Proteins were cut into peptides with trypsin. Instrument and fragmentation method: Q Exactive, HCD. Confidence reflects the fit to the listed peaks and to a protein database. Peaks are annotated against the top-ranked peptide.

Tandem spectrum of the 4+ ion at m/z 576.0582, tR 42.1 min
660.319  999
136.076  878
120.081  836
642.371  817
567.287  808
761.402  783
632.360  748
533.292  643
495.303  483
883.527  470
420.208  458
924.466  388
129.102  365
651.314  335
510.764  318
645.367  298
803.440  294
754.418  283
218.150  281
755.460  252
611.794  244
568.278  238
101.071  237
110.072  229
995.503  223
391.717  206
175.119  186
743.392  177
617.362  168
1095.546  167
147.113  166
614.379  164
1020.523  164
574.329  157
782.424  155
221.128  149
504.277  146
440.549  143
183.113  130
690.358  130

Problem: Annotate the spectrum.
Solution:
175.119 y(1)
504.277 y(4)
617.362 y(5)
754.418 y(6)
1020.523 y(8)
510.764 y(8)++
568.278 y(9)++
611.794 y(10)++
660.319 y(11)++
440.549 y(11)+++
495.303 b(4)
642.371 b(5)
755.460 b(6)
651.314 y(11)-H2O++
614.379 a(5)
101.071 immonium Q
110.072 immonium H
120.081 immonium F

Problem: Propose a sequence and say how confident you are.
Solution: RLPQFLQVPSN[+0.9840]HEHIEVTR (firm, 99%)

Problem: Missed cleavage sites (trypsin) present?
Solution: Number missed: 1, directly after R1.

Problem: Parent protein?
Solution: Ryanodine receptor 2 (RYR2, Q92736), residues 1254 to 1272.

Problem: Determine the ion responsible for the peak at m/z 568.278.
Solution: At m/z 568.278: y(9)++, corresponding to the last 9 residues (NHEHIEVTR), charge 2+.